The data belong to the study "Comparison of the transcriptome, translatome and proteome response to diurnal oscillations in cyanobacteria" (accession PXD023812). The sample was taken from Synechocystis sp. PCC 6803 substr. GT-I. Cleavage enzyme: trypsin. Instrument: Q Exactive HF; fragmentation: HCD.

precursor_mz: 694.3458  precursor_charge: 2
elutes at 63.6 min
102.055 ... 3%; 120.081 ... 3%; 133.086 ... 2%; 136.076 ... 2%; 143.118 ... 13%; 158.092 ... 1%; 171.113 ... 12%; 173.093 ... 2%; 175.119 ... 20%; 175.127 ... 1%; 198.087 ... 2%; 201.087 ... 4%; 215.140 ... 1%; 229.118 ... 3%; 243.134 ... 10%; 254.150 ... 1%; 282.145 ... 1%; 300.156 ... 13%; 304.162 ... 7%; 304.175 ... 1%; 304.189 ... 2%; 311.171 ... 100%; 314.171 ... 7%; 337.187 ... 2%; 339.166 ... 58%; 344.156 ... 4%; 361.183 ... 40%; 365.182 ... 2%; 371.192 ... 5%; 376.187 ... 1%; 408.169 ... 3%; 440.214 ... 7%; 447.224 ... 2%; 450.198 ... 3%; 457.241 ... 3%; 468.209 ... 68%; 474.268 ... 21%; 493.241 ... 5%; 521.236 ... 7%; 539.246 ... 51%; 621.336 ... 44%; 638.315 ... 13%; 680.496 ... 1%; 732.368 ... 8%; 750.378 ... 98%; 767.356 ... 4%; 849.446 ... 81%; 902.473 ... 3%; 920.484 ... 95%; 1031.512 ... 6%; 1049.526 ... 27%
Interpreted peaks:
m/z 175.119: y1 +R
m/z 304.162: y2 +E
m/z 361.183: y3 +G
m/z 474.268: y4 +L
m/z 621.336: y5 +F
m/z 750.378: y6 +E
m/z 849.446: y7 +V
m/z 920.484: y8 +A
m/z 1049.526: y9 +E
m/z 339.166: b4
m/z 468.209: b5 +E
m/z 539.246: b6 +A
m/z 638.315: b7 +V
m/z 767.356: b8 +E
m/z 158.092: y1-NH3
m/z 344.156: y3-NH3
m/z 457.241: y4-NH3
m/z 732.368: y6-H2O
m/z 902.473: y8-H2O
m/z 1031.512: y9-H2O
m/z 450.198: b5-H2O
m/z 521.236: b6-H2O
m/z 198.087: a3
m/z 311.171: a4
m/z 440.214: a5
m/z 143.118: int GL-CO
m/z 171.113: int GL
m/z 173.093: int EA-CO
m/z 201.087: int EA
m/z 215.140: int LE-CO
m/z 229.118: int VE
m/z 243.134: int LE
m/z 282.145: int GLE-H2O
m/z 300.156: int GLE
m/z 314.171: int LEA
m/z 371.192: int GLEA
m/z 376.187: int VEF
m/z 447.224: int AVEF
m/z 102.055: Imm-E
m/z 120.081: Imm-F
Best hit: (pyro)-QGGLEAVEFLGER - very high
Precursor mass error: -0.6 ppm | Share of listed intensity explained: 97% | Bonds covered: 9 of 12 | Protein match: Aminopeptidase N (ape2, P74527) | Species: Synechocystis sp. | Observed mass: 1386.677 Da | Order taken from the database: Q1-L4